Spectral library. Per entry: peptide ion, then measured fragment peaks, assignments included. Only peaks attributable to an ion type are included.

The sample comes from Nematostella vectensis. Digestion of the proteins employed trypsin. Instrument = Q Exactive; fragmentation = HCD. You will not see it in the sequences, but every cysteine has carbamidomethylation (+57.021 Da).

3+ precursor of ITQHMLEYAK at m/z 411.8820
mz 86.097 rel_int 1000 label imm(L/I)
mz 101.071 rel_int 12 label imm(Q)
mz 102.055 rel_int 11 label imm(E)
mz 104.053 rel_int 44 label imm(M)
mz 110.071 rel_int 167 label imm(H)
mz 129.102 rel_int 194 label y(1)-H2O
mz 130.086 rel_int 99 label y(1)-NH3
mz 136.076 rel_int 84 label imm(Y)
mz 147.113 rel_int 168 label y(1)
mz 187.144 rel_int 64 label a(2)
mz 200.139 rel_int 34 label y(2)-H2O
mz 215.139 rel_int 37 label b(2)
mz 217.136 rel_int 44 label internal ML-CO
mz 218.150 rel_int 61 label y(2)
mz 230.114 rel_int 80 label internal TQ
mz 243.134 rel_int 10 label internal LE
mz 245.133 rel_int 12 label internal ML
mz 269.106 rel_int 27 label internal HM
mz 349.161 rel_int 12 label internal TQH-H2O
mz 367.171 rel_int 58 label internal TQH
mz 374.173 rel_int 19 label internal MLE
mz 381.213 rel_int 61 label y(3)
mz 406.195 rel_int 11 label internal LEY
mz 446.223 rel_int 217 label y(7)^2+
mz 492.245 rel_int 23 label y(4)-H2O
mz 498.215 rel_int 12 label internal TQHM
mz 501.248 rel_int 70 label y(8)-H2O^2+
mz 501.742 rel_int 91 label y(8)-NH3^2+
mz 510.256 rel_int 46 label y(4)
mz 551.773 rel_int 23 label y(9)-H2O^2+
mz 560.777 rel_int 107 label y(9)^2+
mz 611.299 rel_int 25 label b(5)
mz 623.341 rel_int 65 label y(5)
mz 754.380 rel_int 105 label y(6)
mz 891.438 rel_int 114 label y(7)
Chance of being right: 99%

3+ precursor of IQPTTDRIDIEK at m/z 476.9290
mz 101.071 rel_int 39 label imm(Q)
mz 102.055 rel_int 89 label imm(E)
mz 129.102 rel_int 565 label y(1)-H2O
mz 130.086 rel_int 446 label y(1)-NH3
mz 147.113 rel_int 599 label y(1)
mz 214.154 rel_int 21 label a(2)
mz 225.123 rel_int 177 label b(2)-NH3
mz 242.150 rel_int 234 label b(2)
mz 258.145 rel_int 104 label y(2)-H2O
mz 276.155 rel_int 88 label y(2)
mz 389.240 rel_int 107 label y(3)
mz 396.546 rel_int 43 label y(10)^3+
mz 545.790 rel_int 64 label y(9)^2+
mz 571.286 rel_int 17 label internal PTTDR
mz 585.309 rel_int 79 label y(10)-H2O^2+
mz 594.317 rel_int 1000 label y(10)^2+
mz 649.337 rel_int 42 label y(11)-H2O^2+
mz 649.839 rel_int 109 label y(11)-NH3^2+
mz 989.519 rel_int 80 label y(8)
mz 1090.575 rel_int 64 label y(9)
Chance of being right: 99%